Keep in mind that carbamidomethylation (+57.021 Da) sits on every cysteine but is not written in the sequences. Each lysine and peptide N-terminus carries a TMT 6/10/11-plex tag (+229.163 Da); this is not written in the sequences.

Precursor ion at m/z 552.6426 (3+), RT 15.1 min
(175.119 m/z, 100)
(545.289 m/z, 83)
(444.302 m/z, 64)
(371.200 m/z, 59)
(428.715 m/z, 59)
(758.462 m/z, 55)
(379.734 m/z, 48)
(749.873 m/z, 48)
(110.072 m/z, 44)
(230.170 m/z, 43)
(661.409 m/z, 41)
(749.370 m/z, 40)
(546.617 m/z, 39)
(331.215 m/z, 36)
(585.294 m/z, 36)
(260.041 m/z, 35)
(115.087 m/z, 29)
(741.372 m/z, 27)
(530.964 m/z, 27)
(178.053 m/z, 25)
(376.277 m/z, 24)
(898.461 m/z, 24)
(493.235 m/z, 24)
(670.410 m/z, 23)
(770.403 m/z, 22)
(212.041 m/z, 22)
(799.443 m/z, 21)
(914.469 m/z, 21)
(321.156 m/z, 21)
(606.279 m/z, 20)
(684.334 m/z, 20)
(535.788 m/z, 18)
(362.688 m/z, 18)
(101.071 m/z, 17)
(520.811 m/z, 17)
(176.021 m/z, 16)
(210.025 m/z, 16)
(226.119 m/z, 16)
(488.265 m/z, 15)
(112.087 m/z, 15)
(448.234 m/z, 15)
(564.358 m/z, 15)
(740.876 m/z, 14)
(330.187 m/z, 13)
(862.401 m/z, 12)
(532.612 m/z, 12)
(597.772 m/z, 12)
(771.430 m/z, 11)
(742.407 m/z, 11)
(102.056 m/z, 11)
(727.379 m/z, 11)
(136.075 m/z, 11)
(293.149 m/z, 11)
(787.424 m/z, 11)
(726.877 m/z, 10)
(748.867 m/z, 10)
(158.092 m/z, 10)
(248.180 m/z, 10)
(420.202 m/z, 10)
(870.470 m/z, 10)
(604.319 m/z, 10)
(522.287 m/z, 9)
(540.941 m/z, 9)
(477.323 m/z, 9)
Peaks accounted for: 376.28: y1, 477.32: y2, 564.36: y3, 661.41: y4, 758.46: y5, 379.73: y5²⁺, 488.27: b4, 545.29: b5, 770.40: b7, 898.46: b8, 742.41: a7, 870.47: a8, 101.07: imm Q, 230.17: tag ion
Top candidate: SGGGGPQQPPSTK [0.99]
Modified residues: only the fixed ones
Calculated mass: 1654.9044 Da
Precursor error: +0.9 ppm
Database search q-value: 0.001
Neutral mass: 1654.906 Da

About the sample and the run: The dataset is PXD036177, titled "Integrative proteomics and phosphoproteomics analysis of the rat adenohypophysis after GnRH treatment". The sample analysed here came from Rattus norvegicus. Sample conditions: material: adenohypophysis; multiplexed conditions: negative control and GnRH (gonadorelin) treated. The peptides result from digestion with trypsin. Fragmentation: HCD; instrument: Q Exactive HF.